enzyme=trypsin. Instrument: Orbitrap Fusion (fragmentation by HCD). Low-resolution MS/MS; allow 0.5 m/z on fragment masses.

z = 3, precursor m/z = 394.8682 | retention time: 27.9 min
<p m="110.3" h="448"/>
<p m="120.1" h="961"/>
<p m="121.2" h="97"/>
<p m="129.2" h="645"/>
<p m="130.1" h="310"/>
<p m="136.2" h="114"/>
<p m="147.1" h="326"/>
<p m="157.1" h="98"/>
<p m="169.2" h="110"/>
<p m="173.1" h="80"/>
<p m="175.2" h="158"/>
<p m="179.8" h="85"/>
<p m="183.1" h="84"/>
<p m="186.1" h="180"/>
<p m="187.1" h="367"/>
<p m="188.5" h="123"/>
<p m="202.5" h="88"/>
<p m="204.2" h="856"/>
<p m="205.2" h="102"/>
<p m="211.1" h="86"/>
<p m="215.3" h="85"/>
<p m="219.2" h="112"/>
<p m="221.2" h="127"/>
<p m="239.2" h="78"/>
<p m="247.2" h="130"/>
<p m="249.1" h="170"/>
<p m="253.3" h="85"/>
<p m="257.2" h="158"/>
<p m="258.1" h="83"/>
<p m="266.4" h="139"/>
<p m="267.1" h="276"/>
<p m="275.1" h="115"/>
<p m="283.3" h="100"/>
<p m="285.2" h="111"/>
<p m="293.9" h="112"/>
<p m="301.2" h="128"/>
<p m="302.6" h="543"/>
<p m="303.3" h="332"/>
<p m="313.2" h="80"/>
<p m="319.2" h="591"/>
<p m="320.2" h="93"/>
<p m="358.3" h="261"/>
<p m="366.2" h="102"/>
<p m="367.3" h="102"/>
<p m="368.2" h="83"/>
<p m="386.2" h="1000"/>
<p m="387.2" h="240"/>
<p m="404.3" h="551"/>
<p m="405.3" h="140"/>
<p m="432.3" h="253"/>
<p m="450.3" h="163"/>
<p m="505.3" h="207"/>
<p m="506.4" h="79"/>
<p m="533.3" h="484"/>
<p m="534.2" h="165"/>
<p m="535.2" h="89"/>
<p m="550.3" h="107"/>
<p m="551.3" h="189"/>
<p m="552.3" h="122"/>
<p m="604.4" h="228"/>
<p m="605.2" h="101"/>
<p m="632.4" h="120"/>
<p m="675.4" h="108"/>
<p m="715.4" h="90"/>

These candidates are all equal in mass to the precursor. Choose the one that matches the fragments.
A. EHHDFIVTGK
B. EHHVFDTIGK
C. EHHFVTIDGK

Best fit: C
Count the b and y ions that match: 5 for A, 6 for B and 10 for C.

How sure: almost certain
Peak assignments: 147.1 -> y1 | 204.2 -> y2 | 319.2 -> y3 | 432.3 -> y4 | 533.3 -> y5 | 632.4 -> y6 | 404.3 -> b3 | 551.3 -> b4 | 129.2 -> y1-H2O | 186.1 -> y2-H2O | 187.1 -> y2-NH3 | 301.2 -> y3-H2O | 249.1 -> b2-H2O | 386.2 -> b3-H2O | 239.2 -> a2 | 267.1 -> b2 or y5++ | 110.3 -> imm(H) | 120.1 -> imm(F) | 387.2 -> b3-H2O M+1 | 405.3 -> b3 M+1 | 534.2 -> y5 M+1